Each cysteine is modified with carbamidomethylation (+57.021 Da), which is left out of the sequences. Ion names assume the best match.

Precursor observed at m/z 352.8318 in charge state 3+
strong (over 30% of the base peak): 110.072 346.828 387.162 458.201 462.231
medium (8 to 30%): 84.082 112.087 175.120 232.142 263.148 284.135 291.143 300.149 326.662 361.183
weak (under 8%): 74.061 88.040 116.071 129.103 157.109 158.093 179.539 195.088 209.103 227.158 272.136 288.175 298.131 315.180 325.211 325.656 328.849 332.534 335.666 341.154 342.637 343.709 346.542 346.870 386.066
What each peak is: y1 (175.120); y2 (232.142); y3 (361.183); y4 (462.231); y5(2+) (300.149); y6(2+) (335.666); b2 (272.136); b3 (387.162); b4 (458.201); b5(2+) (298.131); y1-H2O (157.109); y1-NH3 (158.093); y5-H2O(2+) (291.143); y6-H2O(2+) (326.662); prec-H2O(3+) (346.828); int AH (209.103); immonium T (74.061); immonium D (88.040); immonium H (110.072); immonium R-NH3 (112.087)
Matches:
- RDDAHTEGR (prob. 99%)
Mods: none | Molecular formula: C40H65N17O17 | Intensity explained: 79% | From protein: ATP synthase subunit b (atpF, Q0RDB0) | Location: 98-106 | Taxon: Frankia alni | Precursor neutral mass: 1055.474 Da | Stretches of unproven order: R1-D2

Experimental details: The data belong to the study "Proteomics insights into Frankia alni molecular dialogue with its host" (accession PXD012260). The sample was taken from Frankia alni ACN14a. The sample: strain: ACN14a. Proteins were digested with trypsin. MS/MS acquired on Q Exactive.